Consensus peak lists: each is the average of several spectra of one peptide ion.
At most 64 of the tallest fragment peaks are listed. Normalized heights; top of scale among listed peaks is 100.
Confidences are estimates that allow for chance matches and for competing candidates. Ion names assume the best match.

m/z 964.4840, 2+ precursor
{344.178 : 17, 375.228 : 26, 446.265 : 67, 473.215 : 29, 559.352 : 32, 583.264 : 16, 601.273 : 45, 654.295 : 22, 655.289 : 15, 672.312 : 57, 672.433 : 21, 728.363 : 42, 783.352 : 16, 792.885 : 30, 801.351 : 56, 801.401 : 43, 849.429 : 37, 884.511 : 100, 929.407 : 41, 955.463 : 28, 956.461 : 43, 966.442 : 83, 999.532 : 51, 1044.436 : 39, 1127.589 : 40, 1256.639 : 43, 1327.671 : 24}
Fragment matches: 344.178 [b3]; 375.228 [y3]; 446.265 [y4]; 473.215 [b4]; 559.352 [y5]; 583.264 [b5-H2O]; 601.273 [b5]; 654.295 [b6-H2O]; 655.289 [b6-NH3]; 672.312 [b6]; 672.433 [y6]; 728.363 [y13^2]; 783.352 [b7-H2O]; 792.885 [y14^2]; 801.351 [b7]; 849.429 [y15^2]; 884.511 [y8]; 929.407 [b8]; 955.463 [prec-H2O^2]; 999.532 [y9]; 1044.436 [b9]; 1127.589 [y10]; 1256.639 [y11]; 1327.671 [y12]
First choice: TELEQAEQDPDLIALSR
Confidence: 99%
Not ruled out: -
Mods: none
Chemical formula: C81H134N22O32
Matched intensity: 84%
Protein: Lon protease homolog 2, peroxisomal (LON1, P93647)
Order taken from the database: T1-E2, P10-D11, L15-R17

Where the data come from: organism=Zea mays. MS/MS fragmentation: CID.